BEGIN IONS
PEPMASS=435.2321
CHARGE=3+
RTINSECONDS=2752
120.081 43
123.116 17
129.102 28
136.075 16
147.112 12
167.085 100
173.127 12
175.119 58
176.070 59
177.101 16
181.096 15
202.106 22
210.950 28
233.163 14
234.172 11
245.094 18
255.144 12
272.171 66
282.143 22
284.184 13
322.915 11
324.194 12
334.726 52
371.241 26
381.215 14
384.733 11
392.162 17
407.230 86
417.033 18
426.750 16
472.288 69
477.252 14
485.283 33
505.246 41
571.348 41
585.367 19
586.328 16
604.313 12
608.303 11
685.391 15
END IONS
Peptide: PM(ox)FIVNTNVPR (confidence 99%)
Elemental formula: C58H94N16O16S | Calculated mass: 1302.6754 Da | Share of listed intensity explained: 33% | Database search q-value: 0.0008 | Protein's organism: Homo sapiens | Observed mass: 1302.674 Da
What each peak is: 120.081 imm F; 175.119 y1; 181.096 b2-CH4SO; 245.094 b2; 255.144 y2-NH3; 272.171 y2; 371.241 y3; 392.162 b3; 477.252 a4; 485.283 y4; 505.246 b4; 586.328 y5; 604.313 b5

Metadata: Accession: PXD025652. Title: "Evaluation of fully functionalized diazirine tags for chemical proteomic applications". The biological material was derived from Homo sapiens. Photo-affinity labeling with fully functionalized diazirine tags was used to compare the proteins captured by different tags and probes in human cells. Labeled proteins were enriched on streptavidin and quantified by TMT 10-plex proteomics. enzyme=trypsin. MS/MS on Orbitrap Fusion Lumos, fragmentation by HCD.